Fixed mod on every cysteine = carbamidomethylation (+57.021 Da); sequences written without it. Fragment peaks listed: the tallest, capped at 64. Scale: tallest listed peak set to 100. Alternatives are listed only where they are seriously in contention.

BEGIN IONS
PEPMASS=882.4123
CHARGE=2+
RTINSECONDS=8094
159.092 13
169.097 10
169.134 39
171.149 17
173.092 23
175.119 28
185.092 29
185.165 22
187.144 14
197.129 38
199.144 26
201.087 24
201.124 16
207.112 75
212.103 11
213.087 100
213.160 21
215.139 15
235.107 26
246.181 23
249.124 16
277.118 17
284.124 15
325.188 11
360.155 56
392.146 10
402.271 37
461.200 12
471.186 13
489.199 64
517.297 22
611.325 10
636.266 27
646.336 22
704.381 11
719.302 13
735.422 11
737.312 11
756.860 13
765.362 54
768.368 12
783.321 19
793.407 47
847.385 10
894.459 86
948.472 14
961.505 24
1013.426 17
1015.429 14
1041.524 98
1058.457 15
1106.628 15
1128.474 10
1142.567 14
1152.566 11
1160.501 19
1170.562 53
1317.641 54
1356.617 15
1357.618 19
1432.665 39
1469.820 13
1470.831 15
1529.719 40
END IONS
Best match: AYPDFEFTFEDGVVK
Conf.: 99%
Mods: none
Formula: C84H114N16O26
Precursor mass error: +0.6 ppm
Share of listed intensity explained: 63%
Protein match: Uncharacterized protein aq_805 (aq_805, O66989)
Residues: 31-45
Taxon: Aquifex aeolicus
Observed mass: 1762.810 Da
Stretches of unproven order: A1-Y2, G12-V13, V14-K15
Explained peaks: 171.149 int VV-CO, 185.092 int PD-CO, 199.144 int VV, 207.112 a2, 213.087 int PD, 235.107 b2, 246.181 y2, 249.124 int FT, 277.118 int FE, 360.155 int PDF, 392.146 int DFE, 402.271 y4, 489.199 int PDFE, 517.297 y5, 636.266 int PDFEF, 646.336 y6, 737.312 int PDFEFT, 765.362 y13^2, 793.407 y7, 894.459 y8, 1041.524 y9, 1152.566 y10-H2O, 1170.562 y10, 1317.641 y11, 1432.665 y12, 1529.719 y13

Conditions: Material from Aquifex aeolicus was analysed. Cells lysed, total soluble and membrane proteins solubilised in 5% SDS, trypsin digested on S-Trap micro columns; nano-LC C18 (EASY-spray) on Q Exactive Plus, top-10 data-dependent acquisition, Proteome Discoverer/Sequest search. Sample details: strain: VF5; material: cells; medium: SME mineral medium with thiosulfate under H2/CO2; time: late exponential phase; extract: total protein extract (5% SDS), S-Trap digestion. The enzyme used for digestion was trypsin. Fragmentation mode: HCD.